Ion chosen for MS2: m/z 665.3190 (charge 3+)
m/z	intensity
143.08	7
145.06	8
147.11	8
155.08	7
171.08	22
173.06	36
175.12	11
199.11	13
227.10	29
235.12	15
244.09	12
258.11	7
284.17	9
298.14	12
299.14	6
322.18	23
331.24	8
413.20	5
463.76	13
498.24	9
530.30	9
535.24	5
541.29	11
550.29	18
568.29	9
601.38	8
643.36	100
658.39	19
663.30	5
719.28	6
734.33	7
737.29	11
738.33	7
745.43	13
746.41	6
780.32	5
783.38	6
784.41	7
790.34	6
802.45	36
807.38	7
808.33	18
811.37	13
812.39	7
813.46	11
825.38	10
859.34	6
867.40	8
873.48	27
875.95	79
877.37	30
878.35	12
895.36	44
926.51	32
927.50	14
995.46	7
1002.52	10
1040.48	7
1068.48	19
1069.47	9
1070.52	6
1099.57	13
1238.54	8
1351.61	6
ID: HPGGGESDASPEAGSGGGGVALK
Chance of being right: 0.99
Alternatives: n/a
Monoisotopic mass: 1992.9137 Da; Matched intensity: 31%; Cleavages seen: 12 of 22; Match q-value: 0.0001; From protein: Large neutral amino acids transporter small subunit 2 (SLC7A8, Q9UHI5); Measured neutral mass: 1992.935 Da; Order taken from the database: H1-P2, G3-D8, G17-V20, A21-L22
Fragment ions:
  147.11 y1
  331.24 y3
  601.38 y7
  658.39 y8
  745.43 y9
  802.45 y10
  873.48 y11
  1002.52 y12
  1099.57 y13
  550.29 y13 2+
  235.12 b2
  737.29 b8
  808.33 b9
  895.36 b10
  541.29 y13-H2O 2+
  719.28 b8-H2O
  244.09 int. GGE
  258.11 int. EAG
  298.14 int. PEA

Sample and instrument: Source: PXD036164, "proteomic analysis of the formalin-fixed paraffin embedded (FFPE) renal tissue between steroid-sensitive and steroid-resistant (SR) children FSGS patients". Biological source: Homo sapiens. FFPE sections deparaffinized (xylene, ethanol series), lysed/reduced/alkylated at 99°C, trypsin digested, C18 desalted; EASY-nLC 1200 C18 75 min gradient on Q Exactive HF-X, DDA, HCD. Conditions of this sample: material: kidney biopsy, formalin-fixed paraffin-embedded; clinical group: focal segmental glomerulosclerosis (children). The protein sample was treated with trypsin for digestion. Fragmentation technique: HCD.